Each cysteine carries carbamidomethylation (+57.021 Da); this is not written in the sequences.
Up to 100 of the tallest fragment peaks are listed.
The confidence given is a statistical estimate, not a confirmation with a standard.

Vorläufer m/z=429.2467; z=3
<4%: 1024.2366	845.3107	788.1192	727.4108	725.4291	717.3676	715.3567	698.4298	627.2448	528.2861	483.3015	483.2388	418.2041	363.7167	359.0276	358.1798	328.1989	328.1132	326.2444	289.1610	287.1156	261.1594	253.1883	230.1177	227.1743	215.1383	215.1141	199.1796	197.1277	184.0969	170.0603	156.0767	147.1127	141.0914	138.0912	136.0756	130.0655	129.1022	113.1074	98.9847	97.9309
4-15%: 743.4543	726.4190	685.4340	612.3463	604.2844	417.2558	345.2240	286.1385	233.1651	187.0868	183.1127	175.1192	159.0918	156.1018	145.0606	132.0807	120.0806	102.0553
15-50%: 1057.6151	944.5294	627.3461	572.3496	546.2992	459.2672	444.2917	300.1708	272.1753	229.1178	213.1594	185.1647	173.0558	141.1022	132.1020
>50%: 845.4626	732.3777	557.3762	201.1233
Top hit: DLLVLWENRK
Est. probability: 99%
Runners-up: nothing close
Elemental formula: C59H96N16O16
Monoisotopic mass: 1284.7190 Da
Backbone bonds with an ion: 7 of 9
Protein: Spectrin beta chain (NEMVEDRAFT_v1g165235, A7S1C0)
Residues: 1133-1142
Measured neutral mass: 1284.718 Da
Residues whose order the peaks leave open: D1-L2, N8-R9
Peak annotations: 147.1127 = y1, 417.2558 = y3, 546.2992 = y4, 732.3777 = y5, 845.4626 = y6, 944.5294 = y7, 1057.6151 = y8, 229.1178 = b2, 129.1022 = y1-H2O, 528.2861 = y4-H2O, 715.3567 = y5-NH3, 358.1798 = y5-NH3²⁺, 201.1233 = a2, 326.2444 = int. LLV, 102.0553 = immonium E, 159.0918 = immonium W

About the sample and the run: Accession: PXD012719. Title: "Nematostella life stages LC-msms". Taxonomy: Nematostella vectensis. Peptides were generated by digestion with trypsin. Instrument: Q Exactive. Processing: isotope clusters collapsed and converted to charge 1; other peaks left as measured.